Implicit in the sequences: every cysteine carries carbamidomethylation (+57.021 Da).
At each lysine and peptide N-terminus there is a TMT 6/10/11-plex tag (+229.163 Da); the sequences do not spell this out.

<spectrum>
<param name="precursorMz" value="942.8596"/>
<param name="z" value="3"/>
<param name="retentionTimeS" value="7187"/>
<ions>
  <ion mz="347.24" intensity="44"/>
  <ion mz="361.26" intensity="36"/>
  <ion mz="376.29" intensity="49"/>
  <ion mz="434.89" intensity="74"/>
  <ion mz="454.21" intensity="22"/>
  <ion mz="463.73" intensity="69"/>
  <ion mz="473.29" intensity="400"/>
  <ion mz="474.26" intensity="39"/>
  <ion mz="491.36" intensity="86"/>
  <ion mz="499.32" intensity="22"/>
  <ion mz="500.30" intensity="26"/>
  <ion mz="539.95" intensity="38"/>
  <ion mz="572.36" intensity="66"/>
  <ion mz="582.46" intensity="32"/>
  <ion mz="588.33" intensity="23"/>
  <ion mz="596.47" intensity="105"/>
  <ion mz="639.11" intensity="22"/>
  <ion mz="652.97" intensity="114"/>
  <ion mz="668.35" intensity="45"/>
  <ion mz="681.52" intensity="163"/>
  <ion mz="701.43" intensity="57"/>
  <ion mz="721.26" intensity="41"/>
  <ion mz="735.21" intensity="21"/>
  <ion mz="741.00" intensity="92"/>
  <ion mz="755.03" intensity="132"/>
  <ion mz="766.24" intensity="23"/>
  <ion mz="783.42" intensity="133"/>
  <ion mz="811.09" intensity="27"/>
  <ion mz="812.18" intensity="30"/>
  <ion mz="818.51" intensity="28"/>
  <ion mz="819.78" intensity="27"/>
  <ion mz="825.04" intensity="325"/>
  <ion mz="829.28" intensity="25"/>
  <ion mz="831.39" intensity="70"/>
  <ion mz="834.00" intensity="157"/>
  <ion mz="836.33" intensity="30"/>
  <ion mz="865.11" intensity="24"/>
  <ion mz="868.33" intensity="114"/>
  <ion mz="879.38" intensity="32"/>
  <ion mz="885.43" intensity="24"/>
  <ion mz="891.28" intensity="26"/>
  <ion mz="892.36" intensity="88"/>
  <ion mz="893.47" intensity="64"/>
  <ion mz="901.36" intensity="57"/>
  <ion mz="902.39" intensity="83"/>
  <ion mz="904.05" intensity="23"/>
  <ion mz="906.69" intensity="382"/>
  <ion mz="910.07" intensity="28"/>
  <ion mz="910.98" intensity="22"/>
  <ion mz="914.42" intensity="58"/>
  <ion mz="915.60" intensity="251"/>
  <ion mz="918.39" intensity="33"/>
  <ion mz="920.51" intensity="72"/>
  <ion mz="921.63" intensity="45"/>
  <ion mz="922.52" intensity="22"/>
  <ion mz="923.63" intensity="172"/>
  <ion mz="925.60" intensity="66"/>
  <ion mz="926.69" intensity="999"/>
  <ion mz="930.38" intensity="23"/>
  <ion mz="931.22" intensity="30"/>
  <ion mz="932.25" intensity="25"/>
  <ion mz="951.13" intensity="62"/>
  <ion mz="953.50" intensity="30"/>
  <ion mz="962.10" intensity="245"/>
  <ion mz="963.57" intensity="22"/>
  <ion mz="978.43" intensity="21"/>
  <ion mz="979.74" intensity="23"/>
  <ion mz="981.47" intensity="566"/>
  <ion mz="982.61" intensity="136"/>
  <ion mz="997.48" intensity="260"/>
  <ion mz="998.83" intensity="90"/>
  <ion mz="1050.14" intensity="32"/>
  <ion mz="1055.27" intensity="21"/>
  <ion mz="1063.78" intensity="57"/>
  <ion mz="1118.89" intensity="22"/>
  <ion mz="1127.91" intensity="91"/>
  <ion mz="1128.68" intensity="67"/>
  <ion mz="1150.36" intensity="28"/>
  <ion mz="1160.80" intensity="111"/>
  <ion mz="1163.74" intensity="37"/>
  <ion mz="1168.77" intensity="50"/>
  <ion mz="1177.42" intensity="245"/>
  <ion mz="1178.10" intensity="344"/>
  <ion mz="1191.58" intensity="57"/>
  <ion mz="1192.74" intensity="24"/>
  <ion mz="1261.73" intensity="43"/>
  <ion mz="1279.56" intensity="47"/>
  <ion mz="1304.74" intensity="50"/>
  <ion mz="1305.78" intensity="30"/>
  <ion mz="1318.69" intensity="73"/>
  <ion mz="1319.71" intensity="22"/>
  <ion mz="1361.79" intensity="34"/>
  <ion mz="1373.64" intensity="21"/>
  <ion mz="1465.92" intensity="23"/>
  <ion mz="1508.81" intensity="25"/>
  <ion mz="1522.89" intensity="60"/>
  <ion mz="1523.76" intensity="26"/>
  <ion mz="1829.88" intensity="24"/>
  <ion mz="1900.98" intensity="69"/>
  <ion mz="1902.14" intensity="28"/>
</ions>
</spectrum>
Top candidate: LS[Dehydrated]DGHFIPILGFGTYAPQEVPK
Match confidence: 60%
Could also be: LSD[Dehydrated]GHFIPILGFGTYAPQEVPK (confidence 25%)
The peaks do not settle the modification site.
From protein: Estradiol 17 beta-dehydrogenase 5 (Akr1c6, P70694); Protein's organism: Mus musculus
Labelled peaks under the best match: y1 at 376.29, y2 at 473.29, y3 at 572.36, y4 at 701.43, y6 at 926.69, y7 at 997.48, y8 at 1160.80, y9 at 1261.73, y10 at 1318.69, y11 at 1465.92, y12 at 1522.89, y13 2+ at 818.51, y15 2+ at 923.63, b5 at 721.26, b6 at 868.33, b7 at 981.47, b7 2+ at 491.36, b9 at 1191.58, b9 2+ at 596.47, b10 at 1304.74, b10 2+ at 652.97, b11 at 1361.79, b11 2+ at 681.52, b12 at 1508.81, b12 2+ at 755.03, b13 2+ at 783.42, b14 2+ at 834.00, b15 at 1829.88, b15 2+ at 915.60, b16 at 1900.98, b16 2+ at 951.13, b19 2+ at 1127.91, b20 2+ at 1178.10, b7-H2O at 963.57, b14-H2O 2+ at 825.04, b15-H2O 2+ at 906.69, y2 iso1 at 474.26, b7 iso1 at 982.61, b9 iso1 at 1192.74, b10 iso1 at 1305.78, y10 iso1 at 1319.71, y12 iso1 at 1523.76, b16 iso1 at 1902.14

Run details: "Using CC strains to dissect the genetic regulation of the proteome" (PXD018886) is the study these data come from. Sample organism: Mus musculus. Sample conditions: material: liver; strain: Collaborative Cross inbred strains (mixed); mixed: 10 Collaborative Cross mice of both sexes plus pooled reference channel. Peptides were produced with trypsin as the protease. These are CID spectra acquired on Orbitrap Fusion Lumos. The fragment scans are low resolution (about ±0.5 m/z).